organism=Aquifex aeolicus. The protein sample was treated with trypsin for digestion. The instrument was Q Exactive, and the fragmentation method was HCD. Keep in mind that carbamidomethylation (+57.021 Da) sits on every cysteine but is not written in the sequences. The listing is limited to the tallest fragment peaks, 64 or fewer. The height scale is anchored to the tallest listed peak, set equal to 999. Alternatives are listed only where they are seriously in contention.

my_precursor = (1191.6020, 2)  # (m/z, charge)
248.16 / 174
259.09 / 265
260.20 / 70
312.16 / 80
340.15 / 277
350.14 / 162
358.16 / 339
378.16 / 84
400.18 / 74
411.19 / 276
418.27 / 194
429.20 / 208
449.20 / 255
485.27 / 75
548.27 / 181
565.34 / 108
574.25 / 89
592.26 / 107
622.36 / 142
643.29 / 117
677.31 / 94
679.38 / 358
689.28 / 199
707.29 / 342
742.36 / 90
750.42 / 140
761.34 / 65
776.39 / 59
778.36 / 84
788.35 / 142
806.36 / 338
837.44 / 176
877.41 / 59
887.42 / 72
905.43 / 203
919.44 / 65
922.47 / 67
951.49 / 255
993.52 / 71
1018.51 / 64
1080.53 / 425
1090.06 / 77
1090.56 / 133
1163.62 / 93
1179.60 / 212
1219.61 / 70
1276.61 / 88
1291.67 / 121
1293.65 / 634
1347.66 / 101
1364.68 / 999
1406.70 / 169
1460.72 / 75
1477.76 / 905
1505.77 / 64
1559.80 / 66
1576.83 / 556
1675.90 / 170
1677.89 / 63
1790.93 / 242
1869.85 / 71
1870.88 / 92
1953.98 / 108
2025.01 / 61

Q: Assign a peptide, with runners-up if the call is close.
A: EEVAYDVVIANVENSAGGFGITK
Chance of being right: 0.90

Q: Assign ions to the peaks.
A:
| m/z | ion |
|---|---|
| 248.16 | y2 |
| 418.27 | y4 |
| 565.34 | y5 |
| 622.36 | y6 |
| 679.38 | y7 |
| 750.42 | y8 |
| 837.44 | y9 |
| 951.49 | y10 |
| 1080.53 | y11 |
| 1179.60 | y12 |
| 1293.65 | y13 |
| 1364.68 | y14 |
| 1477.76 | y15 |
| 1576.83 | y16 |
| 1675.90 | y17 |
| 1790.93 | y18 |
| 1953.98 | y19 |
| 259.09 | b2 |
| 358.16 | b3 |
| 429.20 | b4 |
| 592.26 | b5 |
| 707.29 | b6 |
| 806.36 | b7 |
| 905.43 | b8 |
| 1018.51 | b9 |
| 1276.61 | y13-NH3 |
| 1347.66 | y14-NH3 |
| 1559.80 | y16-NH3 |
| 340.15 | b3-H2O |
| 411.19 | b4-H2O |
| 574.25 | b5-H2O |
| 689.28 | b6-H2O |
| 788.35 | b7-H2O |
| 887.42 | b8-H2O |
| 778.36 | a7 |
| 350.14 | int. AYD |
| 378.16 | int. YDV |
| 449.20 | int. VAYD |

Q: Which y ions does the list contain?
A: y2, y4, y5, y6, y7, y8, y9, y10, y11, y12, y13, y14, y15, y16, y17, y18 and y19.

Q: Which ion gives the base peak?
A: Assignment for m/z 1364.68: y14, i.e. the last 14 residues (ANVENSAGGFGITK), charge 1+.

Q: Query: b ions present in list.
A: b2, b3, b4, b5, b6, b7, b8 and b9.